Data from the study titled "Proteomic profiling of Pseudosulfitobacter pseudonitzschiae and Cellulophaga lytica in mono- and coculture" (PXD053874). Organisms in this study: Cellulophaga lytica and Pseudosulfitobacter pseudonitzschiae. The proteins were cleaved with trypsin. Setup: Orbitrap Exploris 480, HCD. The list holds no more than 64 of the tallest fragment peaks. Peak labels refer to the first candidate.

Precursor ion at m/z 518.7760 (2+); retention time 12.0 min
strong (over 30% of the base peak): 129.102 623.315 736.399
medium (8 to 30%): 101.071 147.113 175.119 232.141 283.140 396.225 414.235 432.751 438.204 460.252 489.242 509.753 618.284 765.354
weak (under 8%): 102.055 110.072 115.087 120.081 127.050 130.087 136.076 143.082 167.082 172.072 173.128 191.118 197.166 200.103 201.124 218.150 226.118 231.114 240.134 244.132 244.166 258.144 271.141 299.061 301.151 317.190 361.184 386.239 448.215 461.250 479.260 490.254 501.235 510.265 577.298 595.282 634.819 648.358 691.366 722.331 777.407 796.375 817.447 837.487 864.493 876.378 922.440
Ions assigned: 623.315 -> y5 | 736.399 -> y6 | 414.235 -> b4 | 283.140 -> b3-H2O | 460.252 -> y4 | 175.119 -> y1 | 232.141 -> y2 | 396.225 -> b4-H2O | 432.751 -> y7++ | 301.151 -> b3 | 361.184 -> y3 | 386.239 -> a4 | 510.265 -> p-NH3++ | 136.076 -> immonium Y | 102.055 -> immonium E | 577.298 -> b5 | 864.493 -> y7
Candidates, best first: {"GDKIYVEGR": "99%"}
PTMs: none; Molecular formula: C45H73N13O15; Matched intensity: 48%; Protein: Single-stranded DNA-binding protein (Celly_1026, F0RE93); Position in protein: 74-82; Observed mass: 1035.537 Da